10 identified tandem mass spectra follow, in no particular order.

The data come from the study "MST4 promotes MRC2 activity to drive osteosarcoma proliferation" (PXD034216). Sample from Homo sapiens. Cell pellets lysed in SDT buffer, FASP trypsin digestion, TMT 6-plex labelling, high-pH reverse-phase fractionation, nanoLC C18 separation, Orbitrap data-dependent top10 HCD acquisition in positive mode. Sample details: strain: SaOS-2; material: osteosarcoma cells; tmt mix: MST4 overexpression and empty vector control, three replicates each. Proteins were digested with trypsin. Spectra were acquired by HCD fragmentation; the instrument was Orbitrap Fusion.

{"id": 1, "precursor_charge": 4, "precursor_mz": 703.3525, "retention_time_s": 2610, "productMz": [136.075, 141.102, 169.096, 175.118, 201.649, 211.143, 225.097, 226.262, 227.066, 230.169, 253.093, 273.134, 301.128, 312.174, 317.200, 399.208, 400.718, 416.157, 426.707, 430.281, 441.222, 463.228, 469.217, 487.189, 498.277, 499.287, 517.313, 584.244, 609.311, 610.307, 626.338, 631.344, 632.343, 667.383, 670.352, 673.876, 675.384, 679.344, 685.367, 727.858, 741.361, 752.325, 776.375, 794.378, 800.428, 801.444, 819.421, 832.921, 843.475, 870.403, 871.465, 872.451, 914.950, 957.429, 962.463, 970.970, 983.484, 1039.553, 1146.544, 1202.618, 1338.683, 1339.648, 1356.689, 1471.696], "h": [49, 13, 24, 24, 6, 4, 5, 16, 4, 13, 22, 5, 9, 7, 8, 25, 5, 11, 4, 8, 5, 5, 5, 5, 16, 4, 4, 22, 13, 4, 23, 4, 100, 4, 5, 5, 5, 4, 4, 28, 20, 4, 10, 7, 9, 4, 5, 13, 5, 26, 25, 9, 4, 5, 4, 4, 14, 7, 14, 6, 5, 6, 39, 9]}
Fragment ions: Y immonium 136.075, int. AP-CO 141.102, int. AP 169.096, y1 175.118, int. PL 211.143, int. SH 225.097, whole tag 230.169, int. HD 253.093, int. YH-CO 273.134, int. YH 301.128, y2 312.174, b1 317.200, y3 399.208, int. YHD 416.157, y7-H2O 2+ 426.707, b2 430.281, int. HDPL 463.228, int. PAYH 469.217, int. AYHD 487.189, y4 498.277, b3 517.313, int. PAYHD 584.244, y5-NH3 609.311, y5 626.338, b4 632.343, b11 2+ 670.352, b5-H2O 685.367, b12 2+ 727.858, y6 741.361, b13 2+ 776.375, y21 3+ 794.378, b6 800.428, b14 2+ 832.921, a7 843.475, y7 870.403, b7 871.465, y8 983.484, b9 1039.553, y9 1146.544, b10 1202.618, y11-H2O 1338.683, y11-NH3 1339.648, y11 1356.689, y12 1471.696
Peptide candidates:
* [+229.1629]-SISDAPAPAYHDPLYLEDQVSHR: confident, 99%
Intensity explained: 87%

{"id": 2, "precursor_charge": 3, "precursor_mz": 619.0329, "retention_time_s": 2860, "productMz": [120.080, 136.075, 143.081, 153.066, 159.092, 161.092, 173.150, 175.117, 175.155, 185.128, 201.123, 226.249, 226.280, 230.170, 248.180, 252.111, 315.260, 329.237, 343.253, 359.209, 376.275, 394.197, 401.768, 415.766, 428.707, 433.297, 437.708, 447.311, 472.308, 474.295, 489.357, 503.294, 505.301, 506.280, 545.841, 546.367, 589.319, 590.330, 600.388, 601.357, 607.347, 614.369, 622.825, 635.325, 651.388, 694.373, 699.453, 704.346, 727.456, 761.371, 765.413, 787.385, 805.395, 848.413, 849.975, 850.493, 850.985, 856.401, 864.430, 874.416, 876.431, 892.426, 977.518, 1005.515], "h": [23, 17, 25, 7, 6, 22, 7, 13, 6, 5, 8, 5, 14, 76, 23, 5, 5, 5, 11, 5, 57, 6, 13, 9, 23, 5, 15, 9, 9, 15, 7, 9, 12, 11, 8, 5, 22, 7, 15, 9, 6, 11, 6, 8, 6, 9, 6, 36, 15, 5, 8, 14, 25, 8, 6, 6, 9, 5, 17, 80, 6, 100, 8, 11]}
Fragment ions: F immonium 120.080, W immonium 159.092, whole tag 230.170, y1 376.275, b3 2+ 415.766, y2 447.311, b4 2+ 472.308, b5 2+ 545.841, y3 607.347, y4 694.373, y5 765.413
Peptide candidates:
* [+229.1629]-K[+229.1629]GWLFASC[+57.0215]AK[+229.1629]: probable, 90%
Intensity explained: 23%

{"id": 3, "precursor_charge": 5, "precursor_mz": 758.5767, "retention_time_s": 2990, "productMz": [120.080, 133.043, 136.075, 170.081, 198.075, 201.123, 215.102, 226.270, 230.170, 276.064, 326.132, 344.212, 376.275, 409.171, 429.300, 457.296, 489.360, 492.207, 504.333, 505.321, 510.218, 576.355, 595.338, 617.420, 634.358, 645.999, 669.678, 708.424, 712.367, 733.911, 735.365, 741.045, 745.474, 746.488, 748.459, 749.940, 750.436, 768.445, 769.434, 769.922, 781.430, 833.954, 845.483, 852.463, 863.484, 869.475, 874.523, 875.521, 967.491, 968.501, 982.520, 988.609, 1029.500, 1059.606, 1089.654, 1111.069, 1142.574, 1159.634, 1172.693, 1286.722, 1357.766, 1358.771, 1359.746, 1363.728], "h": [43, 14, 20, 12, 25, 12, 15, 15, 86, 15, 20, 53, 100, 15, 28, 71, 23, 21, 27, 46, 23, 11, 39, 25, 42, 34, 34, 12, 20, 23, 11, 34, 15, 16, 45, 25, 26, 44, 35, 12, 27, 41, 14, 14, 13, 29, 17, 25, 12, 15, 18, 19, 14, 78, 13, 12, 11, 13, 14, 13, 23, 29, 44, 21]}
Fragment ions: F immonium 120.080, C(cam) immonium 133.043, whole tag 230.170, y1 376.275, y2 505.321, b3 595.338, y3 634.358, b15 3+ 645.999, b16 3+ 669.678, b4 708.424, b10 2+ 712.367, b18 3+ 741.045, y4 781.430, b5 845.483, y5 852.463, y6 967.491, b15 2+ 968.501, b18 2+ 1111.069
Peptide candidates:
* [+229.1629]-HIDIHPENTHILDGNAVDLQAEC[+57.0215]DAFEEK[+229.1629]: probable, 90%
Intensity explained: 35%

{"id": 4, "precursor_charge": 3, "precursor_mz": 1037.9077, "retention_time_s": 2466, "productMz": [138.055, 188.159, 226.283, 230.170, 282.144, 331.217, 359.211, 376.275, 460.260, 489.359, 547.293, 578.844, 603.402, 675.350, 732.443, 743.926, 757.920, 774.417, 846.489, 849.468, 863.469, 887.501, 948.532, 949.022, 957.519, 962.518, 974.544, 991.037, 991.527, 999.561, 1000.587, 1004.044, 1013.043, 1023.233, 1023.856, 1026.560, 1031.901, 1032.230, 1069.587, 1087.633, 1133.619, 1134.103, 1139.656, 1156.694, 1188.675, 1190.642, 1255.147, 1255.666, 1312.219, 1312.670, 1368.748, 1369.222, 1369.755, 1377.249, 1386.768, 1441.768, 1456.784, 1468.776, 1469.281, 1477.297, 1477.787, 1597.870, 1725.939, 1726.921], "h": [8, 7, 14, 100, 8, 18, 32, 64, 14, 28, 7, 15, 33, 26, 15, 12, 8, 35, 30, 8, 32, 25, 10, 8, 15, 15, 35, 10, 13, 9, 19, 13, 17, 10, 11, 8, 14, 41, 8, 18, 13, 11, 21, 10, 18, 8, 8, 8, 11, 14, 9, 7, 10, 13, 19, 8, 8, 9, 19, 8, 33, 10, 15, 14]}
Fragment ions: whole tag 230.170, a1 331.217, b1 359.211, y1 376.275, b2 460.260, y2 489.359, b3 547.293, b8 2+ 578.844, y3 603.402, b4 675.350, y4 732.443, b12 2+ 757.920, b5 774.417, y5 846.489, b14 2+ 863.469, b6 887.501, y6-NH3 957.519, b16 2+ 962.518, y6 974.544, b7 1000.587, b17-H2O 2+ 1004.044, b17 2+ 1013.043, precursor-H2O 3+ 1031.901, precursor-NH3 3+ 1032.230, b18 2+ 1069.587, y7 1087.633, b19 2+ 1133.619, b8-NH3 1139.656, b8 1156.694, y8 1188.675, b20 2+ 1190.642, b21 2+ 1255.147, y10-NH3 1369.755, y23 2+ 1377.249, y10 1386.768, y12 1597.870, b14 1725.939
Peptide candidates:
* [+229.1629]-ETSQVILRPSSSPNPTTIQNENLK[+229.1629]: confident, 99%
Intensity explained: 74%

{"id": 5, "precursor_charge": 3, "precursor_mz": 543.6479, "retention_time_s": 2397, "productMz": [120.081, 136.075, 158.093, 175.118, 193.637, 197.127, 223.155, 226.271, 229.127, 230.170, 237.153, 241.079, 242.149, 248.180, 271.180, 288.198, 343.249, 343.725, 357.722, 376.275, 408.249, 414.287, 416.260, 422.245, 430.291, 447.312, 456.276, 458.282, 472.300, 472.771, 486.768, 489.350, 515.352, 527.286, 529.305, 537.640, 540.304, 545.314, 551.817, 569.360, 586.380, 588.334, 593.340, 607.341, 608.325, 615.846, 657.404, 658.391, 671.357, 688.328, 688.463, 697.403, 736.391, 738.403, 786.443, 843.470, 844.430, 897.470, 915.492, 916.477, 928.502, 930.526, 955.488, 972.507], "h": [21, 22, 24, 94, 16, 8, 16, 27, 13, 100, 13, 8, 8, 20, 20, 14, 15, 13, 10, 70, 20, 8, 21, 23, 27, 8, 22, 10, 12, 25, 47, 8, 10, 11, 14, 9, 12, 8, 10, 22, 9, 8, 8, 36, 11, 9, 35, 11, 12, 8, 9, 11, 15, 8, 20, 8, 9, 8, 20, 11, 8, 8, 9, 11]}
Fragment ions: y1-NH3 158.093, y1 175.118, b1 2+ 193.637, whole tag 230.170, b2 2+ 237.153, int. IQ 242.149, y2-NH3 271.180, y2 288.198, b4 2+ 357.722, y3 416.260, b5 2+ 422.245, b2-NH3 456.276, b6 2+ 486.768, y4-NH3 527.286, precursor-H2O 3+ 537.640, b3-NH3 569.360, b3 586.380, b8 2+ 607.341, y5 657.404, b9 2+ 671.357, b4-NH3 697.403, y6 786.443, b5 843.470, y7-H2O 897.470, y7 915.492, b6-NH3 955.488, b6 972.507
Peptide candidates:
* [+229.1629]-RSIQEELQQLR: confident, 99%
Intensity explained: 55%

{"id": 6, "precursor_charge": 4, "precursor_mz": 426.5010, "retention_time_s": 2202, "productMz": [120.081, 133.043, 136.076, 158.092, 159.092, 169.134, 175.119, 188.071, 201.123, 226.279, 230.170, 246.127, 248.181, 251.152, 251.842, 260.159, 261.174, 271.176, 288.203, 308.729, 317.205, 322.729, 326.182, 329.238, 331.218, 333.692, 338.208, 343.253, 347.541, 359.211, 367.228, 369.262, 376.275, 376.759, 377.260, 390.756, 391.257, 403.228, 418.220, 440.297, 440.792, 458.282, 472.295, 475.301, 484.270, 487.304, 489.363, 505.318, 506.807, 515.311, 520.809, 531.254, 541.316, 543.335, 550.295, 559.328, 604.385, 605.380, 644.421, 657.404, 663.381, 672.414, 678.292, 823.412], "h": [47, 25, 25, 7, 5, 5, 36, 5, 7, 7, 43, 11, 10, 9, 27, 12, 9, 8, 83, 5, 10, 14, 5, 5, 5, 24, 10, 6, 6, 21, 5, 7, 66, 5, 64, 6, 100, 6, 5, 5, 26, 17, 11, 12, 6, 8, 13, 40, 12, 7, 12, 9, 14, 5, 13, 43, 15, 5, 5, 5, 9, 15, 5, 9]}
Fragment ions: F immonium 120.081, C(cam) immonium 133.043, y1-NH3 158.092, y1 175.119, whole tag 230.170, b3 3+ 261.174, y2-NH3 271.176, y2 288.203, b2 2+ 322.729, b5 3+ 347.541, b3 2+ 391.257, y3 403.228, b4 2+ 440.792, b5 2+ 520.809, y4 550.295, y5 663.381, y6 823.412
Peptide candidates:
* [+229.1629]-K[+229.1629]GHVC[+57.0215]IFDIR: confident, 99%
Intensity explained: 42%

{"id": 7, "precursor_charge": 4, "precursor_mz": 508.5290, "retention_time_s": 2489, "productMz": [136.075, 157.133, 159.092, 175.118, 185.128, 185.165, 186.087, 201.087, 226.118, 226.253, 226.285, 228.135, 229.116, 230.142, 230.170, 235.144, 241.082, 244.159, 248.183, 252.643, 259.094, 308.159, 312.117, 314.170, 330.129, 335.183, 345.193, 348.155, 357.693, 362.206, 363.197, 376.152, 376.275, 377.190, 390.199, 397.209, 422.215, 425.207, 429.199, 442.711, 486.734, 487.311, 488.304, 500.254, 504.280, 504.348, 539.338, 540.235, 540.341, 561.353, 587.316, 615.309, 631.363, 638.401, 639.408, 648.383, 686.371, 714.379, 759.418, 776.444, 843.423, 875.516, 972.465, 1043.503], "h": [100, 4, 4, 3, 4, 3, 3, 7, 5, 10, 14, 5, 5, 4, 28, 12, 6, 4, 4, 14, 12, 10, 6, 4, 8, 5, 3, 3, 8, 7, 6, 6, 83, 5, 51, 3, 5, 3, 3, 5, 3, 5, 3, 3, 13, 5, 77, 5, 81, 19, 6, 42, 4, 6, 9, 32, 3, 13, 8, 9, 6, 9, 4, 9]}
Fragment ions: whole tag 230.170, y2-NH3 2+ 244.159, int. EEA-H2O 312.117, int. EAI 314.170, int. EEA 330.129, a1 362.206, y1 376.275, b1 390.199, int. VEEA 429.199, y2-NH3 487.311, y3 561.353, a3 587.316, b3 615.309, y4-NH3 631.363, y4 648.383, b4 714.379, y5-NH3 759.418, y5 776.444, b5 843.423, y6 875.516, b6 972.465, b7 1043.503
Peptide candidates:
* [+229.1629]-C[+57.0215]PQVEEAIVQSGQK[+229.1629]: confident, 99%
Intensity explained: 42%

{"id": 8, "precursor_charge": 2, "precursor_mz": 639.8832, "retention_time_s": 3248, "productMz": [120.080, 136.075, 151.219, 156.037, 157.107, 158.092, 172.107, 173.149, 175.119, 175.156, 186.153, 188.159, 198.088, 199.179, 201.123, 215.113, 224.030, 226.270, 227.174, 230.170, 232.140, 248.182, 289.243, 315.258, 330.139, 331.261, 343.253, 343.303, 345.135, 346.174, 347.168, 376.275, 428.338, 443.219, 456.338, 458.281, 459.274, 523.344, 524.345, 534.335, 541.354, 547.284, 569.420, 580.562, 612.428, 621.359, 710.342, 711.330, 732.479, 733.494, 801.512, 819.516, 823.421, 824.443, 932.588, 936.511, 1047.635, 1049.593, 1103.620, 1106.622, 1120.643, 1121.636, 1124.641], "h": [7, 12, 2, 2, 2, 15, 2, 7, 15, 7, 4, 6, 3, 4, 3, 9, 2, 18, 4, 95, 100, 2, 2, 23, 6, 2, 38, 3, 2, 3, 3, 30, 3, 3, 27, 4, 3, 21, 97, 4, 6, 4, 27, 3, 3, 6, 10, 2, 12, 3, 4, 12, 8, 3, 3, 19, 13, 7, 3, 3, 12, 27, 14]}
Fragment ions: Y immonium 136.075, y1-H2O 157.107, y1-NH3 158.092, y1 175.119, int. LL-CO 199.179, int. SL 201.123, y2-NH3 215.113, int. LL 227.174, whole tag 230.170, y2 232.140, a1 315.258, y3-NH3 330.139, b1 343.253, y3 347.168, a2 428.338, y4-NH3 443.219, b2 456.338, y5 547.284, b3 569.420, y6 710.342, b4 732.479, b5-H2O 801.512, b5 819.516, y7 823.421, b6 932.588, y8 936.511, b7 1047.635
Peptide candidates:
* [+229.1629]-ILLYSLDGR: confident, 99%
Intensity explained: 59%

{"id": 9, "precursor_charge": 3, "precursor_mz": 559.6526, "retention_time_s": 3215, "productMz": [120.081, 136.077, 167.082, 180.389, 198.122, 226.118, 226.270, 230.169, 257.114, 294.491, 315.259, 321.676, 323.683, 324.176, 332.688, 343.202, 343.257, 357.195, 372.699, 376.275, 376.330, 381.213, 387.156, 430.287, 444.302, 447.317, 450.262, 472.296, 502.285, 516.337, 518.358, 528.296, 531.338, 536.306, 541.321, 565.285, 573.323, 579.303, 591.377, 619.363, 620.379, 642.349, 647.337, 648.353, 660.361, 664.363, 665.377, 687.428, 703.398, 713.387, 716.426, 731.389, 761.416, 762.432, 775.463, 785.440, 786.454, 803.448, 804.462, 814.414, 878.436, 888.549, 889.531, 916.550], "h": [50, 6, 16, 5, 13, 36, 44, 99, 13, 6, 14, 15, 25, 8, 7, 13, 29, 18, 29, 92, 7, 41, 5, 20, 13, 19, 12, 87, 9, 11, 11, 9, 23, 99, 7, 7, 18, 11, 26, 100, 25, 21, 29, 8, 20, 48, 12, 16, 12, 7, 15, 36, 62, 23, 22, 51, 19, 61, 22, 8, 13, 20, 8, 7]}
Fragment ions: F immonium 120.081, int. PQ-CO 198.122, int. PQ 226.118, whole tag 230.169, a1 315.259, y3-NH3 2+ 324.176, y3 2+ 332.688, b1 343.257, y4-NH3 2+ 372.699, y1 376.275, y4 2+ 381.213, a2 444.302, b2 472.296, y2 536.306, a3 591.377, b3 619.363, y3-NH3 647.337, y3 664.363, b4 716.426, y4 761.416, b5-H2O 785.440, b5 803.448
Peptide candidates:
* [+229.1629]-LEFPSLPQC[+57.0215]K[+229.1629]: confident, 99%
Intensity explained: 62%

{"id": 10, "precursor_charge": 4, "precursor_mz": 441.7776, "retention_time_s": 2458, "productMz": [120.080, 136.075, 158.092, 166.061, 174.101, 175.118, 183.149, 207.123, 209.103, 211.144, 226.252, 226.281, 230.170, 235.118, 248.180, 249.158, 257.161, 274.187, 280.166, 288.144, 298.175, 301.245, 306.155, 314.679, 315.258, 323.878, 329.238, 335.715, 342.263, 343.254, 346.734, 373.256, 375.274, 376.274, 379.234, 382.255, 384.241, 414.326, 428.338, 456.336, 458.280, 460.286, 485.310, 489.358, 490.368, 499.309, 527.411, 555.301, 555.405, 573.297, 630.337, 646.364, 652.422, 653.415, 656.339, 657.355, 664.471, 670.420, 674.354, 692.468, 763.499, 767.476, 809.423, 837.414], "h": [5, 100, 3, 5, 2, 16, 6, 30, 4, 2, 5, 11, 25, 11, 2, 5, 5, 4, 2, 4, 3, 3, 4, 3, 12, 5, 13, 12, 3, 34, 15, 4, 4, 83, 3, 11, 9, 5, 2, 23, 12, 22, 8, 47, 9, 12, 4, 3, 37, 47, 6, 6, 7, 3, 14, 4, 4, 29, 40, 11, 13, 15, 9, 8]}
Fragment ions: y1-NH3 158.092, y1 175.118, whole tag 230.170, y2-NH3 257.161, y2 274.187, int. PLS-H2O 280.166, int. PLS 298.175, int. HAP 306.155, a1 315.258, y6 2+ 335.715, b1 343.254, b4 2+ 346.734, y3 373.256, b5 2+ 382.255, y7 2+ 384.241, a2 428.338, b2 456.336, y4 460.286, b7 2+ 499.309, a3 527.411, b3 555.405, y12-NH3 2+ 646.364, a4 664.471, y6 670.420, b4 692.468, b5 763.499, y7 767.476
Peptide candidates:
* [+229.1629]-ILVHAPHPPLSVVR: confident, 99%
Intensity explained: 39%